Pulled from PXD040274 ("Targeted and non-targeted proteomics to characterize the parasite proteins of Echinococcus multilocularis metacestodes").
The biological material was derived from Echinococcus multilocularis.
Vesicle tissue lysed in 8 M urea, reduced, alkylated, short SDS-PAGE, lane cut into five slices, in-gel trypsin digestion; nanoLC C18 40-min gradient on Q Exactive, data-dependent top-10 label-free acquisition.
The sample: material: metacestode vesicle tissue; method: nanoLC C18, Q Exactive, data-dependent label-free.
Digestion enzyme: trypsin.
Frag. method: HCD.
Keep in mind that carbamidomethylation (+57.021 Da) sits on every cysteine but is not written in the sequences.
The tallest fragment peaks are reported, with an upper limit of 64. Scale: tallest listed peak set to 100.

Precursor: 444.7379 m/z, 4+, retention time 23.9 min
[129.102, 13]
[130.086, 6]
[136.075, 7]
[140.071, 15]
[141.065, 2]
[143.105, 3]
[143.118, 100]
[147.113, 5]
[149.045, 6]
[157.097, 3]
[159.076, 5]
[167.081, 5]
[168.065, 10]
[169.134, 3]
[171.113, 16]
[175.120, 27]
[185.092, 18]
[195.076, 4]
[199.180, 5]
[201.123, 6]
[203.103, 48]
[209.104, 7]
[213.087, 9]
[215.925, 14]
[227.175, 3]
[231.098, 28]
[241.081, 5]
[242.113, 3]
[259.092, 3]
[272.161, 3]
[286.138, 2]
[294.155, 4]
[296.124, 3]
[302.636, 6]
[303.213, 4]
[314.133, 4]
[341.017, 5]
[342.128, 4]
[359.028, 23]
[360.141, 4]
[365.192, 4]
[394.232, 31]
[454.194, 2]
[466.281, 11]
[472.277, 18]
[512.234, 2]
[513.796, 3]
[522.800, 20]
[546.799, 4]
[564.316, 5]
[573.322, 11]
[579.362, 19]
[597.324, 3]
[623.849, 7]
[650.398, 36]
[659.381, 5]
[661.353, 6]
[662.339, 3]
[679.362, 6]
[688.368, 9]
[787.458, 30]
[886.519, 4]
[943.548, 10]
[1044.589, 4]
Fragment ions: 175.120: y(1) +R, 303.213: y(2) +K, 466.281: y(3) +Y, 579.362: y(4) +L, 650.398: y(5) +A, 787.458: y(6) +H, 394.232: y(6)^2, 886.519: y(7) +V, 943.548: y(8) +G, 472.277: y(8)^2, 1044.589: y(9) +T, 522.800: y(9)^2, 573.322: y(10)^2 +T, 623.849: y(11)^2 +T, 688.368: y(12)^2 +E, 171.113: b(2) +GI, 272.161: b(3) +T, 513.796: y(9)-H2O^2, 564.316: y(10)-H2O^2, 679.362: y(12)-H2O^2, 512.234: b(5)-H2O, 143.118: a(2), 129.102: int. GV-CO, 141.065: int. TG-H2O, 157.097: int. GV, 159.076: int. TG, 185.092: int. TT-H2O, 203.103: int. TT, 209.104: int. HA, 213.087: int. TE-H2O, 231.098: int. TE, 241.081: int. EE-H2O, 259.092: int. EE, 294.155: int. GVH, 342.128: int. TEE-H2O, 360.141: int. TEE, 365.192: int. GVHA, 136.075: imm. Y
Proposed peptide: GITEETTTGVHALYKR (very high)
PTMs: none
Formula: C77H126N22O26
Monoisotopic mass: 1774.9214 Da
Precursor mass error: +0.6 ppm
Cleavages seen: 14 of 15
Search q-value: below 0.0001
Organism: Echinococcus multilocularis
Precursor neutral mass: 1774.922 Da